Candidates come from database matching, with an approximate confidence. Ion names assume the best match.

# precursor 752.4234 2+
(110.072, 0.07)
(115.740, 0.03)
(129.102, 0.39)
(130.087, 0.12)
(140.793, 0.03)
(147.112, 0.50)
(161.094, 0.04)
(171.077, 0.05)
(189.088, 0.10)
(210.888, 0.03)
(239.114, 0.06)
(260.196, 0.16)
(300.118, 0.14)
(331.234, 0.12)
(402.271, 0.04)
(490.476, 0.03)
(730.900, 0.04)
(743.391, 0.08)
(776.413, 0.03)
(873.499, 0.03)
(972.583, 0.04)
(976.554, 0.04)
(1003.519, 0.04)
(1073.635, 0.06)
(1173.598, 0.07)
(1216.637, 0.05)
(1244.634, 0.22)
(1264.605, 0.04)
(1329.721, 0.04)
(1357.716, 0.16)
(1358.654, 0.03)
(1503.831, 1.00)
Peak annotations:
  129.10 y1-18
  130.09 y1-17
  147.11 y1
  161.09 a2
  171.08 b2-18
  189.09 b2
  260.20 y2
  300.12 b3-18
  331.23 y3
  402.27 y4
  972.58 y9
  1003.52 b9
  1073.64 y10
  1173.60 b11
  1244.63 b12
  1357.72 b13
  1503.83 p
Proposed peptide: STELTSDRIVAAIK (confidence 99%)
Molecular formula: C64H114N18O23 | Matched intensity: 84% | Bonds covered: 8 of 13 | Source protein: Cyclic dehypoxanthine futalosine synthase (cofH3, A0A060HRN3)

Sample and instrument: Derived from Nitrososphaera viennensis EN76. Experimental condition: strain: EN76; material: cells; treatment: copper limitation (TETA chelator); time: 13 days; extract: TRIzol protein extract. The proteins underwent trypsin digestion. The peptides were measured on Q Exactive Plus. Processing: isotope clusters collapsed and converted to charge 1; other peaks left as measured.